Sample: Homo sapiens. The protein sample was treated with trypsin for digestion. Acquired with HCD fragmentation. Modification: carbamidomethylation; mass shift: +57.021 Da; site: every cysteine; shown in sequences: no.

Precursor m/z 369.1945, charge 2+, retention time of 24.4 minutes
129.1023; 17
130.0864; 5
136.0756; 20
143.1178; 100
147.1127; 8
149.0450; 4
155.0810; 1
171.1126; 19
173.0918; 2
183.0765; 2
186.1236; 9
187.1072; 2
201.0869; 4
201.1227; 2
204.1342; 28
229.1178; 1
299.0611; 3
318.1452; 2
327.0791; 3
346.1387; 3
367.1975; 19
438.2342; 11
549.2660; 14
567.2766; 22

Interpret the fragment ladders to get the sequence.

The precursor's neutral mass is 736.374 Da, given m/z 369.1945 and charge 2+.

The y-ion series, read from the C-terminus, with a start of 19.018 (water plus a proton):
y1 147.1127: +128.0949 = K
y2 204.1342: +57.0215 = G
y3 367.1975: +163.0633 = Y
y4 438.2342: +71.0367 = A
y5 567.2766: +129.0424 = E
Last y ion to MH+: 170.11 = possibly A + V, or G + L/I (order not shown)

What the steps support is [170.11]EAYGK; they leave the rest open.

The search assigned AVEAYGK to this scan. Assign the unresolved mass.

170.11 Da is AV, whose residues add up to 170.106.
The peptide's calculated mass is 736.376 Da.

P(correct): 0.99
Peak identities:
143.1178,a2+
204.1342,y2+
567.2766,y5+
136.0756,imm(Y)
171.1126,b2+
367.1975,y3+
129.1023,y1-H2O+
549.2660,y5-H2O+
438.2342,y4+
186.1236,y2-H2O+
147.1127,y1+
130.0864,y1-NH3+
201.0869,int(EA)
187.1072,y2-NH3+
173.0918,int(EA-CO)
183.0765,int(EA-H2O)
201.1227,int(VE-CO)
229.1178,int(VE)